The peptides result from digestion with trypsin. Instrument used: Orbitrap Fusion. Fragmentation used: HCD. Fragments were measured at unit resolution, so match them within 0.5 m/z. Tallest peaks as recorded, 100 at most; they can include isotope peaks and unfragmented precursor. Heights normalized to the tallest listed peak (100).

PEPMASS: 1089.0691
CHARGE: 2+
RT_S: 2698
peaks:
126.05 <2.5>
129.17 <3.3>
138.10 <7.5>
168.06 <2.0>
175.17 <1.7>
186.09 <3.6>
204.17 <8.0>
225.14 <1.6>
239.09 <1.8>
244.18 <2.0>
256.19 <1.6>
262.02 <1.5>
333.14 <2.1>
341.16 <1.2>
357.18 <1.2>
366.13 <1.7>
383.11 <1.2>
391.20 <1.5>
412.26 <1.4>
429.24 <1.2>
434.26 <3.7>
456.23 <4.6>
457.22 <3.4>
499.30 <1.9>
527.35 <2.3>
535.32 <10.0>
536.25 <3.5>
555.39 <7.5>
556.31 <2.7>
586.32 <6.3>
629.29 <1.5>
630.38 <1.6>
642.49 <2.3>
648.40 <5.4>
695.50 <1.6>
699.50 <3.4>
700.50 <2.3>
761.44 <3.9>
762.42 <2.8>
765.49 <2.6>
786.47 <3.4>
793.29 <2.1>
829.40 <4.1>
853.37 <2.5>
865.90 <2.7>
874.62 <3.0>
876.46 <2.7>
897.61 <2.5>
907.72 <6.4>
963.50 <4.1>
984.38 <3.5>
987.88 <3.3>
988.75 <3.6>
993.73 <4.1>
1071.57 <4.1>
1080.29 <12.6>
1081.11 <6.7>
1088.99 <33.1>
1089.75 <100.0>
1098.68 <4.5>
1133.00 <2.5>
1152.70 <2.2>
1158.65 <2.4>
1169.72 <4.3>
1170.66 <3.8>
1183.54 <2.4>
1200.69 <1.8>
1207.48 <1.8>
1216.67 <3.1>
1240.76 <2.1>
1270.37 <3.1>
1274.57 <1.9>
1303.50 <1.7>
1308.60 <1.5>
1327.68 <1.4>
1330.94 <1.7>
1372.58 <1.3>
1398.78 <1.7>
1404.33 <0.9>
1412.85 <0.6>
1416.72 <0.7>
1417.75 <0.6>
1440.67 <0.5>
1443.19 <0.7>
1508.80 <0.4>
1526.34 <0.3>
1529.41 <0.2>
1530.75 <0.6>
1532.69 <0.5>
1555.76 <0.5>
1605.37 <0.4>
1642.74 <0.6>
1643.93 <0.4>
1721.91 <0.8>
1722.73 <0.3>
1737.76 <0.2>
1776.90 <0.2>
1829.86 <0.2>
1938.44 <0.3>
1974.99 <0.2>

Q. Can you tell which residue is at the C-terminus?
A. Lysine (K).

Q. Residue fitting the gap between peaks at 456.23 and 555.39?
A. The gap equals 99.16 and corresponds to valine (V), which has a residue mass of 99.07.

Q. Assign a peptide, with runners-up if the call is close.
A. VRTVVSGSC[+47.9847]AAHSLLITTEGK (confidence 90%)

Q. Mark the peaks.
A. y1-H2O = 129.17; y2-H2O = 186.09; y2 = 204.17; b2-NH3 = 239.09; b2 = 256.19; y3 = 333.14; b3 = 357.18; y4 = 434.26; b4 = 456.23; a5 = 527.35; y5 = 535.32; y5 iso1 = 536.25; b5 = 555.39; b5 iso1 = 556.31; y6-H2O = 630.38; b6 = 642.49; y6 = 648.40; b7 = 699.50; y7 = 761.44; b15++ = 765.49; b8 = 786.47; y8 = 874.62; parent-H2O++ = 1080.29; y10 = 1098.68; y11-NH3 = 1152.70; y11 = 1169.72; y11 iso1 = 1170.66; b12 = 1216.67; y12 = 1240.76; b13 = 1303.50; b14-H2O = 1398.78; b14 = 1416.72; b14 iso1 = 1417.75; b16 = 1642.74; b16 iso1 = 1643.93; y17 = 1721.91; y17 iso1 = 1722.73